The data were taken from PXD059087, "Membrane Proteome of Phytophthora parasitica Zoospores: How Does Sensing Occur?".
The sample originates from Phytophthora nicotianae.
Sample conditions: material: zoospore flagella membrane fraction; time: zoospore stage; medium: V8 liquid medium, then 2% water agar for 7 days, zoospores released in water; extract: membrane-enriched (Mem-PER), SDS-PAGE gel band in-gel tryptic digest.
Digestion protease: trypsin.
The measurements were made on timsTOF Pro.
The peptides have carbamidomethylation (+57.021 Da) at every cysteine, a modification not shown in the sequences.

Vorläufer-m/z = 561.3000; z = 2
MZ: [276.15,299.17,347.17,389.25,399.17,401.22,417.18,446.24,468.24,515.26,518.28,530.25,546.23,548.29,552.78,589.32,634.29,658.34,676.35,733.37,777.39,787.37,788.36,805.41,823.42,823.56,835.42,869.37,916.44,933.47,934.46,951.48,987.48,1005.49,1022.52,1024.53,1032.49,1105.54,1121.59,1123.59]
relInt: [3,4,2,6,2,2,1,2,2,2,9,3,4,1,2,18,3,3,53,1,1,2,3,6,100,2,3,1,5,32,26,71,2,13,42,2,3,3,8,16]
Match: VAQFSAELEK (99%)
Modifications: none
Elemental formula: C50H80N12O17
Theoretical neutral mass: 1120.5764 Da
Mass error: +8.0 ppm
Explained intensity: 85%
Precursor neutral mass: 1120.585 Da
Peak identities: 823.42: y7 | 951.48: y8 | 676.35: y6 | 1022.52: y9 | 933.47: y8-H2O | 934.46: y8-NH3 | 589.32: y5 | 1005.49: y9-NH3 | 518.28: y4 | 1121.59: parent | 805.41: y7-H2O | 299.17: b3 | 658.34: y6-H2O | 446.24: b4 | 552.78: parent-NH3++ | 515.26: b5-H2O